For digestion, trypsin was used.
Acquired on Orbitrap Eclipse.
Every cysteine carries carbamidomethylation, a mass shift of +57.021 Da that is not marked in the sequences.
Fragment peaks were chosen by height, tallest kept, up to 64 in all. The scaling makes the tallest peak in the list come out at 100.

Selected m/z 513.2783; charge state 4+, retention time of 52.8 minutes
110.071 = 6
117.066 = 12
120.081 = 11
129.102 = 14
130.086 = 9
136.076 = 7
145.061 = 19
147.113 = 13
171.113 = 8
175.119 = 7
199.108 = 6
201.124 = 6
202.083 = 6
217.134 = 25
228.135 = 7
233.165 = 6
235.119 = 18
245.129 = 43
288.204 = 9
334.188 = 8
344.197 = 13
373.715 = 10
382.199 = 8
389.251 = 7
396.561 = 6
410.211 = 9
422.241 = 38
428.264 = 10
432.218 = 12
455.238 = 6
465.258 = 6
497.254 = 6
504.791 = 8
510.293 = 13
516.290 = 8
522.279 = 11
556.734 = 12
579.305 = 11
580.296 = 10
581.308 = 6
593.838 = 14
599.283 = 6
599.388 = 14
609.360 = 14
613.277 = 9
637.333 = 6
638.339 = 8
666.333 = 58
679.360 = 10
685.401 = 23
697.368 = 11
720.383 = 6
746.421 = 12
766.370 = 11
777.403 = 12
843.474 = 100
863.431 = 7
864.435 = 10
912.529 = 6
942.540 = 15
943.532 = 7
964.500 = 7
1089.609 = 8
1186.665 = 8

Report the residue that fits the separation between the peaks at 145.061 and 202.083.
The gap comes to 57.022. The residue that fits is glycine (G), residue mass 57.021.

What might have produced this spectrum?
SGGPRPGGPTPFVPHVYTVK
Confidence: very high

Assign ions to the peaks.
147.113 = y1 +K, 510.293 = y4 +YTV, 609.360 = y5 +V, 746.421 = y6 +H, 373.715 = y6++, 843.474 = y7 +P, 422.241 = y7++, 942.540 = y8 +V, 1089.609 = y9 +F, 1186.665 = y10 +P, 593.838 = y10++, 145.061 = b2 +SG, 202.083 = b3 +G, 455.238 = b5 +PR, 666.333 = b8 +PGG, 382.199 = b9++ +P, 864.435 = b10 +T, 129.102 = y1-H2O, 130.086 = y1-NH3, 117.066 = a2, 638.339 = a8, 171.113 = internal PT-CO, 199.108 = internal PT, 201.124 = internal TV, 217.134 = internal PF-CO, 235.119 = internal PH, 245.129 = internal PF, 334.188 = internal VPH, 344.197 = internal PFV, 465.258 = internal PRPGG, 497.254 = internal PHVY, 697.368 = internal PHVYTV, 110.071 = imm. H, 120.081 = imm. F, 136.076 = imm. Y

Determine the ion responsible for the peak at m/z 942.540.
The signal at m/z 942.540 corresponds to y8, namely the last 8 residues (VPHVYTVK), charge 1+.

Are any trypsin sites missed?
Zero.

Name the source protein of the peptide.
RNA recognition motif-containing protein (TGME49_305850, A0A125YMV8), residues 85 to 104.

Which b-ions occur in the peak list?
b2, b3, b5, b8, b9 and b10.